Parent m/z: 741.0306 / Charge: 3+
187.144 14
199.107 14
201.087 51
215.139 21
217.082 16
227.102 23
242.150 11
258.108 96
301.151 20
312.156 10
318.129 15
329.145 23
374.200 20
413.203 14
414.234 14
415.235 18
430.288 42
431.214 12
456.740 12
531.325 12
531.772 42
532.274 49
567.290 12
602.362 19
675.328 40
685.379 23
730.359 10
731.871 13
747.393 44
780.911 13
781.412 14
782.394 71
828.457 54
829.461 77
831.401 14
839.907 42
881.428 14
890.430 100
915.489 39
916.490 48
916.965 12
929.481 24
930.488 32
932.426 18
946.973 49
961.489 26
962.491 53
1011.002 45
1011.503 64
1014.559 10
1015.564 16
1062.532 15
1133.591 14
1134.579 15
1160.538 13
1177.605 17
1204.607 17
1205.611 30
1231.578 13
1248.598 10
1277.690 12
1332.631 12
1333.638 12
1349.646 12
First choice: AEGALTDTITADISDMADVRR
Probability correct: 99%
Elemental formula: C90H153N27O36S
Mass error: +0.3 ppm
Intensity explained: 60%
Bonds covered: 12 of 20
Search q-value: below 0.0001
Source protein: Sepiapterin reductase (CT0609, Q8KES3)
Protein's organism: Chlorobaculum tepidum
Assignments: 430.288 = y3; 747.393 = y6; 374.200 = y6++; 1062.532 = y9; 531.772 = y9++; 1248.598 = y11; 1349.646 = y12; 675.328 = y12++; 731.871 = y13++; 782.394 = y14++; 839.907 = y15++; 890.430 = y16++; 946.973 = y17++; 1011.002 = y19++; 201.087 = b2; 258.108 = b3; 329.145 = b4; 730.359 = y6-NH3; 932.426 = y8-NH3; 1160.538 = y10-NH3; 1231.578 = y11-NH3; 1332.631 = y12-NH3; 831.401 = y15-NH3++; 881.428 = y16-H2O++; 301.151 = a4; 187.144 = internal LT-CO; 215.139 = internal LT; 217.082 = internal TD; 242.150 = internal GAL; 318.129 = internal TDT; 431.214 = internal LTDT; 532.274 = y9++ isotope; 1011.503 = y19++ isotope; 1333.638 = y12-NH3 isotope
Probably mixed in: AGARPFLSEFGAVSPEAAATLR [z=3] - 531.325 = y5; 602.362 = y6; 828.457 = y8; 915.489 = y9; 929.481 = b9; 1014.559 = y10; 1204.607 = b12

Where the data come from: The origin of the sample is Chlorobaculum tepidum TLS. Label-free proteomics of the green sulfur bacterium Chlorobaculum tepidum at different metabolic states: sulfur production (10 h), start (20 h) and end (40 h) of sulfur consumption after incubation. Whole cell lysates and purified extracellular sulfur globules were analysed. Conditions of this sample: material: whole cell lysate; time: 40 hours post incubation. Enzyme used for proteolysis: trypsin. Fragmentation type: HCD.